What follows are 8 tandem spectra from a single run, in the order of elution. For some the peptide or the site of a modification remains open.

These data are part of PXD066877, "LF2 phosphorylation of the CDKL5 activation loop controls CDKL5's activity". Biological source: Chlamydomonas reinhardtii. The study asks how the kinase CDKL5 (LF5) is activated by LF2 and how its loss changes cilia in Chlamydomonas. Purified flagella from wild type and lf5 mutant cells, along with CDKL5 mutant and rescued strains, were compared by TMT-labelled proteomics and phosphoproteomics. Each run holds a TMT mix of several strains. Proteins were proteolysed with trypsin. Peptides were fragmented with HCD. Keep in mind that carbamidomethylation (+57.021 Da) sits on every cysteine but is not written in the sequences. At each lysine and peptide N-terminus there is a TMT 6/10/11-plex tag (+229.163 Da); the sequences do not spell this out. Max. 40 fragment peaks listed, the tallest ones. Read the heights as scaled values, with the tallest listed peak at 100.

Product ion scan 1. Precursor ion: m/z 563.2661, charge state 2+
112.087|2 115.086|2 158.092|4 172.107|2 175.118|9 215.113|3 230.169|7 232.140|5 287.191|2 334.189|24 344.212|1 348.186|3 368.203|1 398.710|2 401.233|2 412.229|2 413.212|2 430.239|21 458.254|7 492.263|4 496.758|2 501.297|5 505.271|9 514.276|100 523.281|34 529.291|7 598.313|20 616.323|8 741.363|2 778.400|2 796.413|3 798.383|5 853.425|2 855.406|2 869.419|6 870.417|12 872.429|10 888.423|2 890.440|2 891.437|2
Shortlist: {"GGGGAS(+79.97)PTGR": "99%"}
Protein match: Flagellar associated protein (CHLRE_03g145387v5, A0A2K3DV98)
Peaks accounted for:
imm R-NH3	112.09
y1-NH3	158.09
y1	175.12
y2-NH3	215.11
intact tag	230.17
y2	232.14
b1	287.19
b2	344.21
b3	401.23
y4-H2O	412.23
y4-NH3	413.21
y4	430.24
b4	458.25
a5	501.30
p-H3PO4++	514.28
b5	529.29
b6-H3PO4	598.31
y9-H3PO4	741.36
b8-H3PO4	796.41

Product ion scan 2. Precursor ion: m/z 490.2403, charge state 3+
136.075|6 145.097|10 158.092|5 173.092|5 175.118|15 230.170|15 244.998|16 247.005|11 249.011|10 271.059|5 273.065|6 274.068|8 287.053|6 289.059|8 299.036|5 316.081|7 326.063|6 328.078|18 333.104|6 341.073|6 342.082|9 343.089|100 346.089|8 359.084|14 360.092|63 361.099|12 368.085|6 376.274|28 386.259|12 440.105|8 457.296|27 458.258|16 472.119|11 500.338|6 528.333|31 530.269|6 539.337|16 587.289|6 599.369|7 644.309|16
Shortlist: {"GVAAAQGGGGS(+79.97)TAR": "70%", "GVAAAQGGGGST(+79.97)AR": "30%"}
The doubt is over which residue is modified.
Protein match: Uncharacterized protein (CHLRE_04g216000v5, A0A2K3DTQ6)
Peaks accounted for (first sequence):
y1-NH3	158.09
y1	175.12
intact tag	230.17
b2	386.26
b3	457.30
a4	500.34
b4	528.33
y6-H3PO4	530.27
y7-H3PO4	587.29
b5	599.37
y8-H3PO4	644.31

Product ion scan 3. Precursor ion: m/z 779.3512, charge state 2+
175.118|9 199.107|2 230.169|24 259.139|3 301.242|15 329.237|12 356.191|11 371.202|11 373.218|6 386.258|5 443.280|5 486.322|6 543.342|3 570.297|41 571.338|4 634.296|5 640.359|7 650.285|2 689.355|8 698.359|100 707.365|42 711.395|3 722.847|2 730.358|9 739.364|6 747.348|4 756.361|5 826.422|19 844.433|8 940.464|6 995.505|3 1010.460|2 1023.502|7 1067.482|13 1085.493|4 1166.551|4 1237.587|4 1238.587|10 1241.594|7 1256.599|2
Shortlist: {"VGGQS(+79.97)ADGGM(+15.99)PTR": "99%"}
Protein match: Uncharacterized protein (CHLRE_04g216000v5, A0A2K3DTQ6)
Peaks accounted for:
y1	175.12
intact tag	230.17
y2-NH3	259.14
a1	301.24
b1	329.24
y3-NH3	356.19
y3	373.22
b2	386.26
b3	443.28
a4	543.34
y6-CH4SO	570.30
b4	571.34
y6	634.30
b5-H3PO4	640.36
b6-H3PO4	711.40
p-H3PO4++	730.36
p-CH4SO++	747.35
y8-CH4SO	756.36
b7-H3PO4	826.42
b9-H3PO4	940.46

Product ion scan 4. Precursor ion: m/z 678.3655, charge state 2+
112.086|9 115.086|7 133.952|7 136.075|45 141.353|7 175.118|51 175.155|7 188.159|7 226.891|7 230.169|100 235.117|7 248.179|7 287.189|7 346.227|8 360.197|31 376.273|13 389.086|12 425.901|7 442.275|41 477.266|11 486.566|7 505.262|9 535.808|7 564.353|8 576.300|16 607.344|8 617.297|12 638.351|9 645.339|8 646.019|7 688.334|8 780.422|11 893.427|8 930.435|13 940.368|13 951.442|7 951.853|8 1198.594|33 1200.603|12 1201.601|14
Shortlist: {"GSMASETSK": "90%"}
Protein match: Fungal lipase-type domain-containing protein (CHLRE_09g390615v5, A0A2K3DE56)
Peaks accounted for:
intact tag	230.17
b1	287.19
a2	346.23
y1	376.27
a3	477.27
b3	505.26
y3	564.35
b4	576.30
y5	780.42
b7	893.43

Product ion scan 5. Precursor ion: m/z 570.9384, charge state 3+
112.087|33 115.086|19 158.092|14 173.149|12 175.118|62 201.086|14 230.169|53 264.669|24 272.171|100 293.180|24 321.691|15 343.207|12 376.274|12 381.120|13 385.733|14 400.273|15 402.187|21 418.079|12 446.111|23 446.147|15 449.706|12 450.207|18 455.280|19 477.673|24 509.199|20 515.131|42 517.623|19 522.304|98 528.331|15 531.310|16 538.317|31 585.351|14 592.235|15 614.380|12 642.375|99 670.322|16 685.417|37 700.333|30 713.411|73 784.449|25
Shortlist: {"GLQGGAAEGGGSST(+79.97)PR": "60%", "GLQGGAAEGGGSS(+79.97)TPR": "20%", "GLQGGAAEGGGS(+79.97)STPR": "15%"}
The doubt is over which residue is modified.
Protein match: Uncharacterized protein (CHLRE_02g147350v5, A0A2K3E3M4)
Peaks accounted for (first sequence):
imm R-NH3	112.09
y1-NH3	158.09
y1	175.12
int. AE	201.09
intact tag	230.17
y2	272.17
b2	400.27
b3	528.33
b4	585.35
y13++	592.24
a5	614.38
b5	642.38
a6	685.42
y8-H3PO4	700.33
b6	713.41
b7	784.45

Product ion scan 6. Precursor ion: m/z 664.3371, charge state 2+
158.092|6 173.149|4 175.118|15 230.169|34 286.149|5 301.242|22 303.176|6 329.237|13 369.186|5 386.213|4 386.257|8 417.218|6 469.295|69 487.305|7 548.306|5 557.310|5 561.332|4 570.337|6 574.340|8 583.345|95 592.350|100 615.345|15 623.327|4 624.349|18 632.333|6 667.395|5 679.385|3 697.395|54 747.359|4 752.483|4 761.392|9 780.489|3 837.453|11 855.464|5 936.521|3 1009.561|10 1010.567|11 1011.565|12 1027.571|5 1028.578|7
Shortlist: {"VGT(+79.97)PTLM(+15.99)GAR": "98%"}
Protein match: 1,3-beta-glucan synthase (CHLRE_13g574900v5, A0A2K3CZX6)
Peaks accounted for:
y1-NH3	158.09
y1	175.12
intact tag	230.17
y3-NH3	286.15
a1	301.24
y3	303.18
b1	329.24
y4-CH4SO	386.21
b2	386.26
b3-H3PO4	469.30
p-H3PO4++	615.35
p-CH4SO++	632.33
b5-H3PO4	667.40
y7-CH4SO	697.40
b5-H2O	747.36
y7	761.39

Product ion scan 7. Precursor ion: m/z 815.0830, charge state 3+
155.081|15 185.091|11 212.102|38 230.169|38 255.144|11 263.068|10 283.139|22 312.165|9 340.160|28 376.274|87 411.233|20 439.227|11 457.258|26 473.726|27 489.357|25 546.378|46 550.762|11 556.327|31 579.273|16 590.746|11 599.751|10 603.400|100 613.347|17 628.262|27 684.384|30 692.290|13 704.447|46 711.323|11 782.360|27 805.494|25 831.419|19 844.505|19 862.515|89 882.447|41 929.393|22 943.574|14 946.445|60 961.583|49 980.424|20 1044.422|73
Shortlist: {"TGS(+79.97)VGAM(+15.99)DPGGAGVVGTTGGLK": "60%", "T(+79.97)GSVGAM(+15.99)DPGGAGVVGTTGGLK": "35%"}
The doubt is over which residue is modified.
Protein match: Flagellar associated protein (CHLRE_06g297200v5, A0A2K3DQN7)
Peaks accounted for (first sequence):
int. PG	155.08
int. PGG	212.10
intact tag	230.17
int. M(+15.99)D	263.07
int. PGGA	283.14
int. PGGAG	340.16
y1	376.27
int. PGGAGV	439.23
b3-H3PO4	457.26
y2	489.36
y3	546.38
b4-H3PO4	556.33
y4	603.40
b5-H3PO4	613.35
b6-H3PO4	684.38
y5	704.45
b5	711.32
b6	782.36
y6	805.49
b7-H3PO4	831.42
y7-H2O	844.51
y7	862.52
b7	929.39
y8-H2O	943.57
b8-H3PO4	946.45
y8	961.58
b8-CH4SO	980.42
b8	1044.42

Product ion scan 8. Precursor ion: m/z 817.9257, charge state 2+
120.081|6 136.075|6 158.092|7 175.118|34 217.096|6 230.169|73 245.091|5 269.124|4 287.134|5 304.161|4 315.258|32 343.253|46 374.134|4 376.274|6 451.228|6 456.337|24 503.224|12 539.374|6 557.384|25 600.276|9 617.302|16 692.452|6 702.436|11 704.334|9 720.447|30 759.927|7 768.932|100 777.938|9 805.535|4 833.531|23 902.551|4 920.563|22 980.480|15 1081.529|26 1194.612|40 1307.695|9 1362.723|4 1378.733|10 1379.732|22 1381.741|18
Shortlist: {"ILTYISPS(+79.97)FER": "95%"}
Protein match: Uncharacterized protein (CHLRE_06g308650v5, A0A2K3DRI4)
Peaks accounted for:
imm F	120.08
imm Y	136.08
y1-NH3	158.09
y1	175.12
intact tag	230.17
y2-NH3	287.13
y2	304.16
a1	315.26
b1	343.25
y3	451.23
b2	456.34
b3-H2O	539.37
b3	557.38
y5-H3PO4	617.30
a4	692.45
b4-H2O	702.44
y6-H3PO4	704.33
b4	720.45
p-H3PO4++	768.93
a5	805.54
b5	833.53
b6-H2O	902.55
b6	920.56
y8-H3PO4	980.48
y9-H3PO4	1081.53
y10-H3PO4	1194.61